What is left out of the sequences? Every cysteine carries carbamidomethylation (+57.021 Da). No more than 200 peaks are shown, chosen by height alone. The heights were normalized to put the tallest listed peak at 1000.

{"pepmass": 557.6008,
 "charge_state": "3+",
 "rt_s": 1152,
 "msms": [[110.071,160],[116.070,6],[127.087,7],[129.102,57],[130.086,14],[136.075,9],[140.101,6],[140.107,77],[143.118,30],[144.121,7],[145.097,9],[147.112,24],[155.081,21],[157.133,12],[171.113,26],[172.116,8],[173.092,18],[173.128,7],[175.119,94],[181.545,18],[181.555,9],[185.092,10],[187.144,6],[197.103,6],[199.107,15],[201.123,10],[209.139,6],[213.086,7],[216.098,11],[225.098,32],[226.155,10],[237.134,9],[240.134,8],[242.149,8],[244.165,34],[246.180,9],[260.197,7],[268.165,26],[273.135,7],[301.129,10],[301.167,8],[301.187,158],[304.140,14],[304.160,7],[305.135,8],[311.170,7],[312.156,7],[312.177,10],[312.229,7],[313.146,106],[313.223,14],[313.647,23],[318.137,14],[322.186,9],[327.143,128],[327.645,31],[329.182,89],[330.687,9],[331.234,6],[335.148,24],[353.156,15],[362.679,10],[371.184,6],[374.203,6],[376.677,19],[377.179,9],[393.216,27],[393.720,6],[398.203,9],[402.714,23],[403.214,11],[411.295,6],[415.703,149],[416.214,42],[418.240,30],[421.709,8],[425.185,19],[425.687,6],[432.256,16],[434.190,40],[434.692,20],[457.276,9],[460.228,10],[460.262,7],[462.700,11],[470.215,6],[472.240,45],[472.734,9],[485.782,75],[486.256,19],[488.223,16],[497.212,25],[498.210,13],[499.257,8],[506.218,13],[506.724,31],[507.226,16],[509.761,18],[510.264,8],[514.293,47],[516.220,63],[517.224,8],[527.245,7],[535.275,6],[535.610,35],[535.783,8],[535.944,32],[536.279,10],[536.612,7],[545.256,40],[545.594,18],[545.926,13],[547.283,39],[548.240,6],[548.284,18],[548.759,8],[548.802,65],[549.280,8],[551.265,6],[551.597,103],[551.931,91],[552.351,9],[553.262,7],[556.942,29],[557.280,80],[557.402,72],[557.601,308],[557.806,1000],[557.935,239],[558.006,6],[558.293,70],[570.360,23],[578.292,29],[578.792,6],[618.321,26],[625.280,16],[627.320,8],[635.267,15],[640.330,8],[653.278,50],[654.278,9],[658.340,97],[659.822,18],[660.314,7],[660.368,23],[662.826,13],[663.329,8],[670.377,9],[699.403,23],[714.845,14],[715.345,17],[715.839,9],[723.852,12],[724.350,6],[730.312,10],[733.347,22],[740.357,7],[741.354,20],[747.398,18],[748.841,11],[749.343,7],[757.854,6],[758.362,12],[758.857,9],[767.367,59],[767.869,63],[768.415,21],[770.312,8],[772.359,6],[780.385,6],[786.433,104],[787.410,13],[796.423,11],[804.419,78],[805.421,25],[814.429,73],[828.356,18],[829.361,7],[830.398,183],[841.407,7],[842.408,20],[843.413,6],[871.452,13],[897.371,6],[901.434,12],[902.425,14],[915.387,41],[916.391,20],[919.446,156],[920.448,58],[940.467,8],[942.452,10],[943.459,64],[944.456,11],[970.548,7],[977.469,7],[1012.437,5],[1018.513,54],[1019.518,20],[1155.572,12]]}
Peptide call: HSQYHVDGSLEKDR
Certainty: 99%
Other candidates: none close
Matched intensity: 38%
Bonds covered: 12 of 13
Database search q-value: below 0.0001
Organism: Homo sapiens
Order not shown by the fragments: K12-D13
Peak identities: immonium H (110.071), immonium Y (136.075), y1 (175.119), a2 (197.103), b2 (225.098), b5-H2O^2 (318.137), b5^2 (327.143), b5^2 isotope (327.645), y5^2 (330.687), b3-H2O (335.148), b3 (353.156), y6^2 (374.203), b6^2 (376.677), b6^2 isotope (377.179), y7^2 (402.714), y7^2 isotope (403.214), y3 (418.240), b7-H2O^2 (425.185), b7-H2O^2 isotope (425.687), b7^2 (434.190), b7^2 isotope (434.692), y8^2 (460.228), b8^2 (462.700), internal LEKD (486.256), a4 (488.223), b9-H2O^2 (497.212), b9^2 (506.218), y9^2 (509.761), y9^2 isotope (510.264), b4 (516.220), b4 isotope (517.224), y4 (547.283), y4 isotope (548.284), precursor-H2O^3 (551.597), precursor-H2O^3 isotope (551.931), precursor^3 (557.601), precursor^3 isotope (557.935), y10^2 (578.292), y10^2 isotope (578.792), a5 (625.280), b5-H2O (635.267), b5 (653.278), b5 isotope (654.278), y11^2 (659.822), y5 (660.368), y12-H2O^2 (714.845), y12-NH3^2 (715.345), y12^2 (723.852), y12^2 isotope (724.350), y6 (747.398), b13^2 (748.841), b13^2 isotope (749.343), y13-H2O^2 (758.362), y13-H2O^2 isotope (758.857), y13^2 (767.367), y13^2 isotope (767.869), y7 (804.419), y7 isotope (805.421), y8-H2O (901.434), y8-NH3 (902.425), y8 (919.446), y8 isotope (920.448), y9 (1018.513), y9 isotope (1019.518), y10 (1155.572)
Probably mixed in: ATLPDADKER, charge 2, m/z 558.29; its peaks: b2 (173.092), y2 (304.160), y3 (432.256), y5 (618.321), y6 (733.347), y7 (830.398)

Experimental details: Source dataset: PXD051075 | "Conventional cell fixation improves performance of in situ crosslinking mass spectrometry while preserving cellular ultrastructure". The study covers Escherichia coli and Homo sapiens. Sample details: strain: A549; material: cells; treatment: no fixation; dose: 1 mM labeling reagent; time: 30 min labeling; medium: Ham's F-12K with 10% FBS. Protein digestion was performed with trypsin. For these measurements the instrument was Orbitrap Eclipse and fragmentation was done by HCD.